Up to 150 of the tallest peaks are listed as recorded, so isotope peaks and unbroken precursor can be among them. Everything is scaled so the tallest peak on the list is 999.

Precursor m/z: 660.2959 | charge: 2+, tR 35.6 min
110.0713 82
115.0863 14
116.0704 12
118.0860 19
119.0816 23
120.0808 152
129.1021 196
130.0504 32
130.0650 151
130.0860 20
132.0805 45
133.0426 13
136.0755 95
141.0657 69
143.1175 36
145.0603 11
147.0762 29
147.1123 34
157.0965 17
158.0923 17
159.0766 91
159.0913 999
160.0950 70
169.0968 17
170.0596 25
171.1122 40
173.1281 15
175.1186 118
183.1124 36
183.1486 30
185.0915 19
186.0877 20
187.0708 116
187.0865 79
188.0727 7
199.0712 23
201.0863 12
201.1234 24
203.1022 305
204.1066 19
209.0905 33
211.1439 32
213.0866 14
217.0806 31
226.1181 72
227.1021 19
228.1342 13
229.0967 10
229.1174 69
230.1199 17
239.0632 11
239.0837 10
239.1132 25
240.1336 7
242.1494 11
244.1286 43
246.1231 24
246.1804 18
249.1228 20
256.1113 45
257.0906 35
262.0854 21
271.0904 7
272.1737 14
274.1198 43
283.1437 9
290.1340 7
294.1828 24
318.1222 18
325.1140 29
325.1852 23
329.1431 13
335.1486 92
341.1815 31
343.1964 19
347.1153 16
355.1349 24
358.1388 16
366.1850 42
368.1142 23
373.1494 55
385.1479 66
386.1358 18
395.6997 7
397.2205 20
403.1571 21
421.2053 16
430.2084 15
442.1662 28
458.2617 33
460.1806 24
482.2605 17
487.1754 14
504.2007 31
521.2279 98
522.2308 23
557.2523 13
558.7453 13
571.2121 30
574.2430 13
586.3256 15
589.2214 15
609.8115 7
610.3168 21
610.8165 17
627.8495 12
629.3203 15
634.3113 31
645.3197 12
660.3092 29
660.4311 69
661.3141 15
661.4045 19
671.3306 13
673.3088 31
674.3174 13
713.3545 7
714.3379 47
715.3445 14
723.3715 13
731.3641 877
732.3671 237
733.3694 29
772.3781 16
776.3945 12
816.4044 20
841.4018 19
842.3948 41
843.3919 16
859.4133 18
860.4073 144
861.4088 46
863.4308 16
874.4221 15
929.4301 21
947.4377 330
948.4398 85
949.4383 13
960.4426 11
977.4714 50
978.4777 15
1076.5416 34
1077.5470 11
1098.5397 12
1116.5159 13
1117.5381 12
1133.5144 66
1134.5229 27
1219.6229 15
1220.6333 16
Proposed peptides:
- GEWSEPLWC[Carbamidomethyl]R | 0.99
Mods: carbamidomethylation on C9 | Elemental formula: C59H82N16O17S | Precursor mass error: +0.6 ppm | Bond coverage: 8 of 9 | Protein match: Vitelline membrane outer layer protein 1 homolog (VMO1, Q7Z5L0) | Organism: Homo sapiens | Residues the ladder does not order: G1-E2
Fragment ions: immonium W = 159.09, y5 = 731.36, y7 = 947.44, y5+i = 732.37, y6 = 860.41, y1 = 175.12, b2 = 187.07, y3 = 521.23, y2 = 335.15, a2 = 159.08, y7+i = 948.44, immonium W+i = 160.10, y8 = 1133.51, int. EWS-H2O = 385.15, b3 = 373.15, y5-NH3 = 714.34, y6+i = 861.41, int. WS = 274.12, y5^2 = 366.19, y6-H2O = 842.39, int. EP-H2O = 209.09, int. PL = 211.14, y4 = 634.31, y3-NH3 = 504.20, int. SE = 217.08, int. PL-CO = 183.15, b5-H2O = 571.21, y5+2i = 733.37, b4-H2O = 442.17, y8+i = 1134.52, int. WS-CO = 246.12, b3-H2O = 355.13, b4 = 460.18, y3+i = 522.23, int. SE-H2O = 199.07, int. EWS = 403.16, y7-H2O = 929.43, int. PLW = 397.22, int. EP = 227.10, y2-NH3 = 318.12, y1-NH3 = 158.09, y6-H2O+i = 843.39, int. WC[Carbamidomethyl] = 347.12, b5 = 589.22, y5-NH3+i = 715.34, y8-NH3^2 = 558.75, immonium C(cam) = 133.04, y7+2i = 949.44, int. PLWC[Carbamidomethyl] = 557.25, b2+i = 188.07

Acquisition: The sample was taken from Homo sapiens. Recorded for this sample: material: urine; clinical group: healthy; extract: protein fraction (ultrafiltration retentate, digested); fraction: fraction 6; method: LC-MS/MS, Q Exactive. Fragmentation mode: HCD.